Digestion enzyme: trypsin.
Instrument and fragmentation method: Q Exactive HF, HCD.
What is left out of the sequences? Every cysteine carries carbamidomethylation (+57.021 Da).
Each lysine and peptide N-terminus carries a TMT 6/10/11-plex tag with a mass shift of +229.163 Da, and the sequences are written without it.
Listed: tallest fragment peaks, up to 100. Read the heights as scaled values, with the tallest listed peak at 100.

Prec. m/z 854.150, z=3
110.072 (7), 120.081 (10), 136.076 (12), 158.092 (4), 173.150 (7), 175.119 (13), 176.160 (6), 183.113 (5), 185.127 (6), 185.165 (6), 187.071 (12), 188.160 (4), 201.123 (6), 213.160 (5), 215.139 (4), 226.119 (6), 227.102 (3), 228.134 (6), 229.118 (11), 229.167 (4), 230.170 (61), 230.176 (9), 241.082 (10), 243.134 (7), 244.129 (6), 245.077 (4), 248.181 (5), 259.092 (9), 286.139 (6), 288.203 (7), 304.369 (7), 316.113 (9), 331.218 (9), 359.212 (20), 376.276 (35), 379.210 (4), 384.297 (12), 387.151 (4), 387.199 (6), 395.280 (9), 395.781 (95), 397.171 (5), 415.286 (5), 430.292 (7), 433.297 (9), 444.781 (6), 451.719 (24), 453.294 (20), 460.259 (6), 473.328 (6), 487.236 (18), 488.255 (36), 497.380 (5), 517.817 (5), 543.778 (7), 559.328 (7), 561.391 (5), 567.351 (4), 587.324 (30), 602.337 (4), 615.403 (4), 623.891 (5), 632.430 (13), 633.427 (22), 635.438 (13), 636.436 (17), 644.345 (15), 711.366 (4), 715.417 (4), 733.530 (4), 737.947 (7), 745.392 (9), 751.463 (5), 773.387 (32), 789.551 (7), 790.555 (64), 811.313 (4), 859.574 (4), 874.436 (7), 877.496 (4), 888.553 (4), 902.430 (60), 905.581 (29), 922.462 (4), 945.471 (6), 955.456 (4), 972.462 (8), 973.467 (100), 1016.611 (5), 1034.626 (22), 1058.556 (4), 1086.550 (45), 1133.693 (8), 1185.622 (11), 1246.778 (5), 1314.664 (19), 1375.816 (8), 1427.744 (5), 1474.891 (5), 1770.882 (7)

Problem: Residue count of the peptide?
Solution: Residue count: 17.

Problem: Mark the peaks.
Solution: {"376.276": "y1", "733.530": "y2", "790.555": "y3", "395.781": "y3^2+", "905.581": "y4", "453.294": "y4^2+", "1034.626": "y5", "517.817": "y5^2+", "1133.693": "y6", "567.351": "y6^2+", "1246.778": "y7", "623.891": "y7^2+", "1375.816": "y8", "1474.891": "y9", "737.947": "y9^2+", "359.212": "b1", "488.255": "b2", "587.324": "b3", "644.345": "b4", "773.387": "b5", "902.430": "b6", "973.467": "b7", "1086.550": "b8", "1185.622": "b9", "1314.664": "b10", "1427.744": "b11", "1770.882": "b14", "888.553": "y4-17", "444.781": "y4-17^2+", "1016.611": "y5-18", "955.456": "b7-18", "331.218": "a1", "460.259": "a2", "559.328": "a3", "745.392": "a5", "874.436": "a6", "945.471": "a7", "1058.556": "a8", "185.127": "int(AI)", "185.165": "int(IV-28)", "187.071": "int(GE)", "201.123": "int(EV-28)", "213.160": "int(IV)", "215.139": "int(EL-28)", "229.118": "int(EV)", "241.082": "int(EE-18)", "243.134": "int(EL)", "245.077": "int(EN(deam))", "259.092": "int(EE)", "286.139": "int(EVG)", "316.113": "int(GEE)", "387.151": "int(GEEA)", "415.286": "int(GK)", "230.170": "whole tag"}

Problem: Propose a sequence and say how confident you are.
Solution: EEVGEEAIVELVEN(deam)GKK
Probability correct: 99%

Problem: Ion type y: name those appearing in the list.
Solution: y1, y2, y3, y4, y5, y6, y7, y8 and y9.

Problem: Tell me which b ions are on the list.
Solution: b1, b2, b3, b4, b5, b6, b7, b8, b9, b10, b11 and b14.

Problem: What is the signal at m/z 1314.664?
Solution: m/z 1314.664 corresponds to b10, i.e. the first 10 residues (EEVGEEAIVE), charge 1+.